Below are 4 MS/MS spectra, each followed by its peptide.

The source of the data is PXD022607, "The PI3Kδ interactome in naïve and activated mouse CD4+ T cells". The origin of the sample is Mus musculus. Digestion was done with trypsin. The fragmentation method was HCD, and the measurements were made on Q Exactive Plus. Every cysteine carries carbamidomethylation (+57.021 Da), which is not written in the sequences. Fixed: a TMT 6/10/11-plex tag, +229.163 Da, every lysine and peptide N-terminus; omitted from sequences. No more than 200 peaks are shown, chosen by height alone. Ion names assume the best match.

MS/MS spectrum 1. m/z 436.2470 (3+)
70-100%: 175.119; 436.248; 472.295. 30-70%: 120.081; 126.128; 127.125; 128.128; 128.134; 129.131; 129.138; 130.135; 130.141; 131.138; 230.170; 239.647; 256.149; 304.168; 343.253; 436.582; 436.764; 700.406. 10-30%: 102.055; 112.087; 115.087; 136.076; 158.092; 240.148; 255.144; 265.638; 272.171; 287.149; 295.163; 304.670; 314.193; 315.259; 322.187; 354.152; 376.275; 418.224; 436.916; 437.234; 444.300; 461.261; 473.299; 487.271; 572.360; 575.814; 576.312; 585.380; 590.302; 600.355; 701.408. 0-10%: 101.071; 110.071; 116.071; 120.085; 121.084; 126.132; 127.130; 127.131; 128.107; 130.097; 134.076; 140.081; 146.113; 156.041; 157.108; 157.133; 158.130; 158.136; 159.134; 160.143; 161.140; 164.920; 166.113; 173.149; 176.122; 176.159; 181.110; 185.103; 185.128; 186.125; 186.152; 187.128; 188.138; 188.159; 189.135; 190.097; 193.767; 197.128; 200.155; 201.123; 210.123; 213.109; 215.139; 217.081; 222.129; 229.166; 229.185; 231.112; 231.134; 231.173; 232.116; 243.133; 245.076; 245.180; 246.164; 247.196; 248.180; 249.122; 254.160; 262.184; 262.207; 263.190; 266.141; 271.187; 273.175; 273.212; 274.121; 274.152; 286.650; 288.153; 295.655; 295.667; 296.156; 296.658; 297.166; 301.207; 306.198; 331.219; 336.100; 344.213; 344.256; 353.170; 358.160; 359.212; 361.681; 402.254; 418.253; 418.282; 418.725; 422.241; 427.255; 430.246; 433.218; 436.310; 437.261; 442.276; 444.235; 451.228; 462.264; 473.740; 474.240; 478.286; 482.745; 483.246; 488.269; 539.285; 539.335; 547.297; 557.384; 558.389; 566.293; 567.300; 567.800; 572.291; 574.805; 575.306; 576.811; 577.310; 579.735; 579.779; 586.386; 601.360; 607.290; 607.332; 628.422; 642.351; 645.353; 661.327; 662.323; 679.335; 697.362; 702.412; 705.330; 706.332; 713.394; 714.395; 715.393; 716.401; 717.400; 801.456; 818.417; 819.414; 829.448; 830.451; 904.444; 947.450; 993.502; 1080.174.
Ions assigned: 175.119 y(1); 331.219 y(2); 166.113 y(2)^2+; 478.286 y(3); 239.647 y(3)^2+; 607.332 y(4); 304.168 y(4)^2+; 361.681 y(5)^2+; 418.224 y(6)^2+; 482.745 y(7)^2+; 343.253 b(1); 472.295 b(2); 585.380 b(3); 700.406 b(4); 829.448 b(5); 157.108 y(1)-H2O; 158.092 y(1)-NH3; 314.193 y(2)-NH3; 461.261 y(3)-NH3; 231.134 y(3)-NH3^2+; 590.302 y(4)-NH3; 295.163 y(4)-H2O^2+; 295.655 y(4)-NH3^2+; 705.330 y(5)-NH3; 353.170 y(5)-NH3^2+; 818.417 y(6)-NH3; 947.450 y(7)-NH3; 473.740 y(7)-H2O^2+; 315.259 a(1); 444.300 a(2); 557.384 a(3); 801.456 a(5); 430.246 precursor-H2O^3+; 436.248 precursor^3+; 215.139 internal-EL-CO; 217.081 internal-DE-CO; 243.133 internal-EL; 245.076 internal-DE; 358.160 internal-ELD; 433.218 internal-EFR; 102.055 Imm-E; 112.087 Imm-R-NH3; 120.081 Imm-F; 230.170 intact tag; 126.128 reporter ion; 126.132 reporter ion; 127.125 reporter ion; 127.130 reporter ion; 127.131 reporter ion; 128.128 reporter ion; 128.134 reporter ion; 129.131 reporter ion; 129.138 reporter ion; 130.135 reporter ion; 130.141 reporter ion; 131.138 reporter ion; 121.084 Imm-F iso1; 176.122 y(1) iso1; 231.173 intact tag iso1; 240.148 y(3)^2+ iso1; 295.667 y(4)-H2O^2+ iso1; 296.156 y(4)-NH3^2+ iso1; 296.658 y(4)-NH3^2+ iso2; 304.670 y(4)^2+ iso1; 344.256 b(1) iso1; 418.725 y(6)^2+ iso1; 436.582 precursor^3+ iso1; 436.916 precursor^3+ iso2; 462.264 y(3)-NH3 iso1; 473.299 b(2) iso1; 474.240 y(7)-H2O^2+ iso1; 483.246 y(7)^2+ iso1; 558.389 a(3) iso1; 586.386 b(3) iso1; 701.408 b(4) iso1; 702.412 b(4) iso2; 706.332 y(5)-NH3 iso1; 819.414 y(6)-NH3 iso1; 830.451 b(5) iso1
Interpretation: LELDEFRR [near certain, 99%]
Molecular formula: C55[13C]4H96N15[15N]O17 | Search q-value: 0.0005 | Source protein: Centrosomal protein of 55 kDa (Cep55, Q8BT07)

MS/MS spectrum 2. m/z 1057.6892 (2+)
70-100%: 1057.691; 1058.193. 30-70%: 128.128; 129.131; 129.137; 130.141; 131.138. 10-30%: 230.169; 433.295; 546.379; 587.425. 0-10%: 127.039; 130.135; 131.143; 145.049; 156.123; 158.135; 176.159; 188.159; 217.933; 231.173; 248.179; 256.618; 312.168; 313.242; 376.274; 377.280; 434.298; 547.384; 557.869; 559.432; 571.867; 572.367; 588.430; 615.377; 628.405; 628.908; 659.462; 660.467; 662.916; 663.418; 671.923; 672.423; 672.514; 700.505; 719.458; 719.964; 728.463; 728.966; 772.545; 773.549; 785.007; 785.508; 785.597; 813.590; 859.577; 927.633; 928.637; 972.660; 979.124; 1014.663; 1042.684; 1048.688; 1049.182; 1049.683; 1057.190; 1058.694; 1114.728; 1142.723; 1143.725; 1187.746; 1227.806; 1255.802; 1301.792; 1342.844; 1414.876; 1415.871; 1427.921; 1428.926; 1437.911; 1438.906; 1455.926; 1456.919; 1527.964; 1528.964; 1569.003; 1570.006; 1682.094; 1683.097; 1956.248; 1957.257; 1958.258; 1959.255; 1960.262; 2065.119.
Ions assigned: 376.274 y(1); 433.295 y(2); 546.379 y(3); 659.462 y(4); 772.545 y(5); 859.577 y(6); 972.660 y(7); 1187.746 y(9); 1301.792 y(10); 1414.876 y(11); 1527.964 y(12); 587.425 b(1); 700.505 b(2); 813.590 b(3); 927.633 b(4); 1014.663 b(5); 1142.723 b(6); 571.867 b(6)^2+; 1255.802 b(7); 628.405 b(7)^2+; 1342.844 b(8); 671.923 b(8)^2+; 1455.926 b(9); 728.463 b(9)^2+; 1569.003 b(10); 785.007 b(10)^2+; 1682.094 b(11); 662.916 b(8)-H2O^2+; 1437.911 b(9)-H2O; 719.458 b(9)-H2O^2+; 559.432 a(1); 672.514 a(2); 785.597 a(3); 1114.728 a(6); 1227.806 a(7); 1427.921 a(9); 1048.688 precursor-H2O^2+; 1049.182 precursor-NH3^2+; 1057.691 precursor^2+; 230.169 intact tag; 128.128 reporter ion; 129.131 reporter ion; 129.137 reporter ion; 130.135 reporter ion; 130.141 reporter ion; 131.138 reporter ion; 131.143 reporter ion; 231.173 intact tag iso1; 377.280 y(1) iso1; 434.298 y(2) iso1; 547.384 y(3) iso1; 572.367 b(6)^2+ iso1; 588.430 b(1) iso1; 628.908 b(7)^2+ iso1; 660.467 y(4) iso1; 663.418 b(8)-H2O^2+ iso1; 672.423 b(8)^2+ iso1; 719.964 b(9)-H2O^2+ iso1; 728.966 b(9)^2+ iso1; 773.549 y(5) iso1; 785.508 b(10)^2+ iso1; 928.637 b(4) iso1; 1049.683 precursor-NH3^2+ iso1; 1058.193 precursor^2+ iso1; 1058.694 precursor^2+ iso2; 1143.725 b(6) iso1; 1415.871 y(11) iso1; 1428.926 a(9) iso1; 1438.906 b(9)-H2O iso1; 1456.919 b(9) iso1; 1528.964 y(12) iso1; 1570.006 b(10) iso1; 1683.097 b(11) iso1
Interpretation: KLINSQISLLIGK [near certain, 99%]
Molecular formula: C89[13C]12H179N20[15N]3O24 | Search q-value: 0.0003 | Source protein: Phosphatidylinositol 4,5-bisphosphate 3-kinase catalytic subunit delta isoform (Pik3cd, O35904)

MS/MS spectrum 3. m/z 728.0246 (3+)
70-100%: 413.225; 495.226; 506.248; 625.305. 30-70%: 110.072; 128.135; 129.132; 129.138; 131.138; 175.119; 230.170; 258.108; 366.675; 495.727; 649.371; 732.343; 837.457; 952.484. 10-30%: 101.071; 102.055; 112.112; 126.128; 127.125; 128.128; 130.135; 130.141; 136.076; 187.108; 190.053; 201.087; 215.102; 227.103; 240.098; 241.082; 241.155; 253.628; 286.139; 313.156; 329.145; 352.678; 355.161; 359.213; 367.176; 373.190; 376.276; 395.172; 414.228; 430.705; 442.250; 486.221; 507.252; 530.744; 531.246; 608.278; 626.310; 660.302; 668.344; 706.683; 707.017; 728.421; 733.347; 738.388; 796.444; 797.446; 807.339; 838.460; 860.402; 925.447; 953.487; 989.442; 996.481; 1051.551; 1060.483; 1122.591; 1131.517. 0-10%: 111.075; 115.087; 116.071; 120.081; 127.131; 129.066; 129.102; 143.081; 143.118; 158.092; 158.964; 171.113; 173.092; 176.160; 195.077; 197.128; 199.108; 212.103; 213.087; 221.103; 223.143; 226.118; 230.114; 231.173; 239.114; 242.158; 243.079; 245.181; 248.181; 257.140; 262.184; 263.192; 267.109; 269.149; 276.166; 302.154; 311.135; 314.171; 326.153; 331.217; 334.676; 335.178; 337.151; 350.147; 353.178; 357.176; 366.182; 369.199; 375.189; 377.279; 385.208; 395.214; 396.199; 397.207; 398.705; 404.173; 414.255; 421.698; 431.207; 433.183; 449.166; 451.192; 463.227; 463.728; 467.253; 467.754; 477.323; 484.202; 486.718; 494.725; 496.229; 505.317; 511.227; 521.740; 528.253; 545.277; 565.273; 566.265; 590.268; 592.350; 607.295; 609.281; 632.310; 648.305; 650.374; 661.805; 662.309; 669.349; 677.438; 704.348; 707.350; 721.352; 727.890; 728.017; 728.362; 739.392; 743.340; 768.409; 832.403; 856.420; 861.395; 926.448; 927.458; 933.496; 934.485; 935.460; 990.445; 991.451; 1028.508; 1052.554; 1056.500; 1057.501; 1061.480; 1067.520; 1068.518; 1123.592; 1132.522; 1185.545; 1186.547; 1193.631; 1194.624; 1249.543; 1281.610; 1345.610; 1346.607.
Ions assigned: 175.119 y(1); 276.166 y(2); 413.225 y(3); 528.253 y(4); 625.305 y(5); 313.156 y(5)^2+; 738.388 y(6); 837.457 y(7); 952.484 y(8); 1051.551 y(9); 1122.591 y(10); 1193.631 y(11); 359.213 b(1); 506.248 b(2); 732.343 b(4); 860.402 b(5); 989.442 b(6); 1060.483 b(7); 1131.517 b(8); 1345.610 b(10); 158.092 y(1)-NH3; 395.214 y(3)-H2O; 396.199 y(3)-NH3; 511.227 y(4)-NH3; 607.295 y(5)-H2O; 608.278 y(5)-NH3; 935.460 y(8)-NH3; 442.250 b(2)-CH4SO; 668.344 b(4)-CH4SO; 925.447 b(6)-CH4SO; 996.481 b(7)-CH4SO; 1067.520 b(8)-CH4SO; 1281.610 b(10)-CH4SO; 331.217 a(1); 704.348 a(4); 832.403 a(5); 115.087 internal-AA-CO; 143.081 internal-AA; 143.118 internal-AV-CO; 171.113 internal-AV; 173.092 internal-EA-CO; 187.108 internal-VD-CO; 199.108 internal-PE-CO; 201.087 internal-EA; 213.087 internal-PD; 215.102 internal-VD; 221.103 internal-HT-H2O; 227.103 internal-PE; 230.114 internal-EQ-CO; 239.114 internal-HT; 240.098 internal-EQ-H2O; 258.108 internal-EQ; 286.139 internal-AVD; 311.135 internal-QEA-H2O; 314.171 internal-VDV; 329.145 internal-QEA; 337.151 internal-PEQ-H2O; 350.147 internal-PDH; 355.161 internal-PEQ; 357.176 internal-AAVD; 385.208 internal-AVDV; 451.192 internal-PDHT; 463.227 internal-IPDH; 484.202 internal-PEQE; 101.071 Imm-Q; 102.055 Imm-E; 110.072 Imm-H; 230.170 intact tag; 126.128 reporter ion; 127.125 reporter ion; 127.131 reporter ion; 128.128 reporter ion; 128.135 reporter ion; 129.132 reporter ion; 129.138 reporter ion; 130.135 reporter ion; 130.141 reporter ion; 131.138 reporter ion; 111.075 Imm-H iso1; 231.173 intact tag iso1; 414.228 y(3) iso1; 507.252 b(2) iso1; 609.281 y(5)-NH3 iso1; 626.310 y(5) iso1; 669.349 b(4)-CH4SO iso1; 733.347 b(4) iso1; 739.392 y(6) iso1; 838.460 y(7) iso1; 926.448 b(6)-CH4SO iso1; 953.487 y(8) iso1; 990.445 b(6) iso1; 991.451 b(6) iso2; 1052.554 y(9) iso1; 1061.480 b(7) iso1; 1068.518 b(8)-CH4SO iso1; 1123.592 y(10) iso1; 1132.522 b(8) iso1; 1346.607 b(10) iso1
Interpretation: EM[Oxidation]PEQEAAVDVIPDHTR [near certain, 99%]
Molecular formula: C89[13C]4H149N24[15N]O33S | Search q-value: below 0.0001 | Source protein: Zinc finger protein 318 (Znf318, Q99PP2)

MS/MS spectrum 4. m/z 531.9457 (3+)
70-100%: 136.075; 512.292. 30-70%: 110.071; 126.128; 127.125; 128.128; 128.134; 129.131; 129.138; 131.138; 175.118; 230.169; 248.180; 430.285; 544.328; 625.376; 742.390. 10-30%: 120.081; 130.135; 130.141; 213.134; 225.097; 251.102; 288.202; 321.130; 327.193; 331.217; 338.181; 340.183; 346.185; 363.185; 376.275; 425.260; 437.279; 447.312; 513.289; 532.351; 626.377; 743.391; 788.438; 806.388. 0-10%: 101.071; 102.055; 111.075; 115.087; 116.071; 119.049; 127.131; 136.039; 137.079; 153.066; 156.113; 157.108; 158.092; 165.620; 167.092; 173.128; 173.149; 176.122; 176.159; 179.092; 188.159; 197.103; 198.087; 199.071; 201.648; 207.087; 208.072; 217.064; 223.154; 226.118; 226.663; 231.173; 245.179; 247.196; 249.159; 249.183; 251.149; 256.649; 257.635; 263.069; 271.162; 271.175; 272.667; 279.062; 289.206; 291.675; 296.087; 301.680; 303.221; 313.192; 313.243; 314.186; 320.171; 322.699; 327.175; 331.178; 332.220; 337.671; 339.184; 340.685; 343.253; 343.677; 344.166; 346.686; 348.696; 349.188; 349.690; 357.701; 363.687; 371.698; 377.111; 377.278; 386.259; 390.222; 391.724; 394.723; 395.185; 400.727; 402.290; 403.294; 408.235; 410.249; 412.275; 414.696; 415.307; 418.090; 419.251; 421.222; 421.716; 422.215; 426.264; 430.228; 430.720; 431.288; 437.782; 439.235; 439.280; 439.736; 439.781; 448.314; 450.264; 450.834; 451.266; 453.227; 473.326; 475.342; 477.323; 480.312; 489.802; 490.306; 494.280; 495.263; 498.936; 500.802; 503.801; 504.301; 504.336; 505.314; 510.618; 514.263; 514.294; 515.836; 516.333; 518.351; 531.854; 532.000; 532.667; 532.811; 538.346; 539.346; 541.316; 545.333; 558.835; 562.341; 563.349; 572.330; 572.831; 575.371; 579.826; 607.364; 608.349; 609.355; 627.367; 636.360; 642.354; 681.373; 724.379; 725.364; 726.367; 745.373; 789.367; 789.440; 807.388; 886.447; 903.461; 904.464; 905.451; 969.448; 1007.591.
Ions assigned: 175.118 y(1); 288.202 y(2); 425.260 y(3); 213.134 y(3)^2+; 512.292 y(4); 256.649 y(4)^2+; 625.376 y(5); 313.192 y(5)^2+; 788.438 y(6); 394.723 y(6)^2+; 903.461 y(7); 331.217 b(1); 430.285 b(2); 544.328 b(3); 806.388 b(5); 969.448 b(6); 157.108 y(1)-H2O; 158.092 y(1)-NH3; 271.175 y(2)-NH3; 408.235 y(3)-NH3; 494.280 y(4)-H2O; 495.263 y(4)-NH3; 607.364 y(5)-H2O; 608.349 y(5)-NH3; 886.447 y(7)-NH3; 412.275 b(2)-H2O; 627.367 b(4)-CH4SO; 742.390 b(5)-CH4SO; 789.367 b(5)-NH3; 905.451 b(6)-CH4SO; 303.221 a(1); 402.290 a(2); 516.333 a(3); 197.103 internal-SH-CO; 207.087 internal-SH-H2O; 223.154 internal-HI-CO; 225.097 internal-SH; 251.149 internal-HI; 263.069 internal-M[Oxidation]D; 320.171 internal-LSH-H2O; 338.181 internal-LSH; 377.111 internal-NM[Oxidation]D; 451.266 internal-LSHI; 110.071 Imm-H; 136.075 Imm-Y; 230.169 intact tag; 126.128 reporter ion; 127.125 reporter ion; 127.131 reporter ion; 128.128 reporter ion; 128.134 reporter ion; 129.131 reporter ion; 129.138 reporter ion; 130.135 reporter ion; 130.141 reporter ion; 131.138 reporter ion; 111.075 Imm-H iso1; 137.079 Imm-Y iso1; 176.122 y(1) iso1; 231.173 intact tag iso1; 289.206 y(2) iso1; 332.220 b(1) iso1; 339.184 internal-LSH iso1; 403.294 a(2) iso1; 426.264 y(3) iso1; 431.288 b(2) iso1; 545.333 b(3) iso1; 609.355 y(5)-NH3 iso1; 626.377 y(5) iso1; 743.391 b(5)-CH4SO iso1; 789.440 y(6) iso1; 807.388 b(5) iso1; 904.464 y(7) iso1
Interpretation: TVNM[Oxidation]DYLSHIR [near certain, 99%]
Molecular formula: C66[13C]4H113N18[15N]O21S | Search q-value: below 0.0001 | Source protein: Replication factor C subunit 1 (Rfc1, P35601)